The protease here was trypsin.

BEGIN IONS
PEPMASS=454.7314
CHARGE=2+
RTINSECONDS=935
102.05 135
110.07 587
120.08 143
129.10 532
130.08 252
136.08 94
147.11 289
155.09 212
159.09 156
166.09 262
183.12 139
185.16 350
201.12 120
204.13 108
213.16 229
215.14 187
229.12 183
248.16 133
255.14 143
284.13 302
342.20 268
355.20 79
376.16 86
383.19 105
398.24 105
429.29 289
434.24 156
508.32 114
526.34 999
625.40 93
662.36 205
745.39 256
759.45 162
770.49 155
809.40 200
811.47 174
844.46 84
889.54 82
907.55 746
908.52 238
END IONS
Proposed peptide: VM[Oxidation]DIWTK
Probability correct: 90%
Mods: oxidation on M2
Chemical formula: C41H65N9O12S
Theoretical neutral mass: 907.4473 Da
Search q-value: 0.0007
Precursor neutral mass: 907.448 Da
Stretches of unproven order: D3-I4
Peak assignments:
| m/z | ion |
|---|---|
| 147.11 | y1 |
| 159.09 | Imm-W |
| 248.16 | y2 |
| 434.24 | y3 |
| 662.36 | y5 |
| 745.39 | y6-CH4SO |
| 809.40 | y6 |